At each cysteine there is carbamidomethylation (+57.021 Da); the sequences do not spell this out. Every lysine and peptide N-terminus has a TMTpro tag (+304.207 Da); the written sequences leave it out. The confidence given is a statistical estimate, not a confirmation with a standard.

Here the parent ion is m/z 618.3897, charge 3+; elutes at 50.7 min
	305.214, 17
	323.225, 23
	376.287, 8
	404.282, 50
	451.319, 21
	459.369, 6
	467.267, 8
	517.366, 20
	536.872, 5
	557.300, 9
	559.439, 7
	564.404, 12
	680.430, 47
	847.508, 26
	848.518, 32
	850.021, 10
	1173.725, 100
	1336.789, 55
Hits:
#1 VIYPAVEGRIK [confident, 99%]
PTMs: only the fixed ones; Chemical formula: C74[13C]14H147N17[15N]4O21; Precursor mass error: +2.2 ppm; Cleavages seen: 6 of 10; Observed mass: 1852.147 Da
Peak annotations:
451.319 y1+
564.404 y2+
1173.725 y8+
1336.789 y9+
404.282 b1+
517.366 b2+
680.430 b3+
848.518 b5+
376.287 a1+
305.214 tag ion

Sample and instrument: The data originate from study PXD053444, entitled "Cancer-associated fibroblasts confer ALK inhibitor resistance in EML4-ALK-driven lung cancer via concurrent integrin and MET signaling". Derived from Homo sapiens. Recorded for this sample: run type: fraction series; extract: whole proteome (no phospho-enrichment); tmt channels: vehicle (DMSO) or ALK inhibitor (AL1), monoculture or coculture with fibroblasts, 4 replicates each; fraction: 23. The digestion used trypsin. Spectra from Q Exactive.